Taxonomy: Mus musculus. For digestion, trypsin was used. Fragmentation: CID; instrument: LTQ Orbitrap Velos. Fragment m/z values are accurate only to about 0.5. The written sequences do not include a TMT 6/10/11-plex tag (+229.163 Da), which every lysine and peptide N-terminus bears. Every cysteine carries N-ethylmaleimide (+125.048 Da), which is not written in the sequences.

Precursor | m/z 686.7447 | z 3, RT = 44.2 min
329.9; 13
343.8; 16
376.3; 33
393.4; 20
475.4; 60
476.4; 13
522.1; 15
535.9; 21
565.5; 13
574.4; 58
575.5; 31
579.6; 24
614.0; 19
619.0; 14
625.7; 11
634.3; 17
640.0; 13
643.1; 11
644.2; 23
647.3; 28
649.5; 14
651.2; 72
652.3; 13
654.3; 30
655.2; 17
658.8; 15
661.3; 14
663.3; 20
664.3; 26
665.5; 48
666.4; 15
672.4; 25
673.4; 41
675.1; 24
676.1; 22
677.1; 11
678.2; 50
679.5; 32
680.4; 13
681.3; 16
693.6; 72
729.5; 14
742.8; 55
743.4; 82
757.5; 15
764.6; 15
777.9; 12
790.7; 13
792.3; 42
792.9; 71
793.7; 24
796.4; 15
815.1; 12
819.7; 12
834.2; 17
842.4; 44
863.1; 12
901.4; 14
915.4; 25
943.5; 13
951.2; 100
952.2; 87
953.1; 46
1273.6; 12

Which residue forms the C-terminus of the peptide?
It is lysine (K).

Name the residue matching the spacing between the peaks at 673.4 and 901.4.
Measured gap 228.0 versus residue mass 228.1: a match to cysteine (C) with N-ethylmaleimide.

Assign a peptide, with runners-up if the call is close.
{"KVVGCSCVVVK": "firm, 99%"}

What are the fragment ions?
| m/z | ion |
|---|---|
| 693.6 | b_7++ |
| 475.4 | y_2 |
| 574.4 | y_3 |
| 742.8 | b_8++ |
| 842.4 | b_4 or b_10++ |
| 792.3 | b_9++ |
| 673.4 | y_4 |
| 376.3 | y_1 |
| 579.6 | b_6++ |
| 535.9 | b_5++ |
| 393.4 | b_3++ |
| 343.8 | b_2++ |
| 757.5 | a_3 |
| 901.4 | y_5 |
| 476.4 | y_2 isotope |
| 1273.6 | y_8 |

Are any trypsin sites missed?
1 in total, after K1.

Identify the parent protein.
Small ribosomal subunit protein eS12 (Rps12, P63323), residues 102 to 112.